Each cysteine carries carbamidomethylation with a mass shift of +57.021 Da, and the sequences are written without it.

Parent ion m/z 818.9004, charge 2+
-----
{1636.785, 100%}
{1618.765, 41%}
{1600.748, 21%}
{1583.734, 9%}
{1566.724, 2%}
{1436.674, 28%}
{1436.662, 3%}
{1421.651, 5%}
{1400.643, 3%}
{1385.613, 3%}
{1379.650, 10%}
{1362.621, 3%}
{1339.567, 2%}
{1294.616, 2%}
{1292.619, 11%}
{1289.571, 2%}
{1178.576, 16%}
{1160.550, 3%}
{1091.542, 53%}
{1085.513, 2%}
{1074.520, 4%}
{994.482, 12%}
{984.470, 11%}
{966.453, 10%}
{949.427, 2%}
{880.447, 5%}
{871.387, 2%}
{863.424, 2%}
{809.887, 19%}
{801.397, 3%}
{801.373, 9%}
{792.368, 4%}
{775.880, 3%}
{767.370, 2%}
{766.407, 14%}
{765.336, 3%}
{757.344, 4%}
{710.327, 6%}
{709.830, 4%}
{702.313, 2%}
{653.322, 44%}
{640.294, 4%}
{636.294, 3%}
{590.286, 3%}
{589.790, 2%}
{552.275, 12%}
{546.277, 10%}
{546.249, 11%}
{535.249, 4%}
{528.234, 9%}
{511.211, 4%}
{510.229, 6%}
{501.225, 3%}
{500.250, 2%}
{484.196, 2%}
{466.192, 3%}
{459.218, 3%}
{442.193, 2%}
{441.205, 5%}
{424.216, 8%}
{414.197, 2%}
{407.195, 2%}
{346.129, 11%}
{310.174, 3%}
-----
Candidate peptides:
- SLGSNSPNNITQNYK (0.99)
Modifications: none | Theoretical neutral mass: 1635.7853 Da | Precursor mass error: +0.6 ppm | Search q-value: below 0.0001
Explained peaks: 310.174 y(2), 407.195 y(3)-NH3, 424.216 y(3), 441.205 b(5)-H2O, 442.193 b(5)-NH3, 459.218 b(5), 528.234 b(6)-H2O, 535.249 y(4)-NH3, 546.249 b(6), 546.277 y(9)(2+), 552.275 y(4), 589.790 y(10)(2+), 590.286 y(10)(2+) 13C, 636.294 y(5)-NH3, 653.322 y(5), 709.830 y(13)-H2O(2+), 710.327 y(13)-NH3(2+), 757.344 b(8), 766.407 y(6), 809.887 prec-H2O(2+), 863.424 y(7)-NH3, 871.387 b(9), 880.447 y(7), 966.453 b(10)-H2O, 984.470 b(10), 994.482 y(8), 1074.520 y(9)-NH3, 1085.513 b(11), 1091.542 y(9), 1178.576 y(10), 1292.619 y(11), 1362.621 y(12)-NH3, 1379.650 y(12), 1436.674 y(13), 1636.785 prec

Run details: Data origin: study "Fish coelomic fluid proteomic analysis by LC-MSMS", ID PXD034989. Protease: trypsin. Note that the instrument was timsTOF Pro.